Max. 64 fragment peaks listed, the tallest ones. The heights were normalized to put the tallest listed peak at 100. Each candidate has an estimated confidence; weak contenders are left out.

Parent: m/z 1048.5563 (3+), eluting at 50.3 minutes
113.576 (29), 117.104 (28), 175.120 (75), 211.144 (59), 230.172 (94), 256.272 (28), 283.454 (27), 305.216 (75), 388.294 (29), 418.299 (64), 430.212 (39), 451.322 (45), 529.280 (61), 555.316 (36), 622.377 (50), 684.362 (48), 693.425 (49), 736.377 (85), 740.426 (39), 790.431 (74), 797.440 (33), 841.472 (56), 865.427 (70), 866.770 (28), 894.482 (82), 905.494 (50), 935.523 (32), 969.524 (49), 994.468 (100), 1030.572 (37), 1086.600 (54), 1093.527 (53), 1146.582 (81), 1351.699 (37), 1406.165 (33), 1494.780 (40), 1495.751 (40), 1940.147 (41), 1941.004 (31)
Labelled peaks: y1 175.120, y6 736.377, y7 865.427, y8 994.468, y9 1093.527, y19³⁺ 866.770, b1 418.299, b4 790.431, b7²⁺ 740.426, b9²⁺ 841.472, b10²⁺ 905.494, b11²⁺ 969.524, b8-NH3²⁺ 797.440, cleaved tag 305.216
Candidate: [+304.2071]-LQEDK[+304.2071]EQMAQQLVEETQGFQR
Confidence in the match: very strong
Mods: a TMTpro tag on the N-terminus and a TMTpro tag on K5 | Formula: C122[13C]14H221N33[15N]4O45S | Calculated mass: 3142.6214 Da | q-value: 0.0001 | Source protein: Plectin (Plec, Q9QXS1) | Organism: Mus musculus | Precursor neutral mass: 3142.647 Da | Stretches of unproven order: E3-D4, K5-Q7, M8-A9, T16-Q20

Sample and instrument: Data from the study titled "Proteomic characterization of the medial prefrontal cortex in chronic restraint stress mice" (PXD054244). Organism of origin: Mus musculus. Conditions of this sample: material: medial prefrontal cortex. Cleaved with trypsin. Measurements were performed with Orbitrap Fusion Lumos as the instrument.